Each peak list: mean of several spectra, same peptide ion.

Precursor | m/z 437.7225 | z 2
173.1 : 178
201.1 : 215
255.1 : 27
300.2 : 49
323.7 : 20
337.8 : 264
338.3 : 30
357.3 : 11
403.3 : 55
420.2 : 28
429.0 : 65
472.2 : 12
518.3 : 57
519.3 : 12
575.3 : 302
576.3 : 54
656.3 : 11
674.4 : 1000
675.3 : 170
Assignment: TVVGDGNGR - very high
Molecular formula: C34H59N13O14
Source protein: Small ribosomal subunit protein uS5 (rpsE, P0A7W1)
Assigned peaks: {"a2": 173.1, "b2": 201.1, "b3": 300.2, "y7++": 337.8, "b4": 357.3, "y4": 403.3, "precursor-H2O++": 429.0, "b5": 472.2, "y5": 518.3, "y5 iso1": 519.3, "y6": 575.3, "y6 iso1": 576.3, "y7": 674.4, "y7 iso1": 675.3}

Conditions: Material from Escherichia coli was analysed. The technique used to fragment the peptides was CID. Fragments were measured at unit resolution, so match them within 0.5 m/z.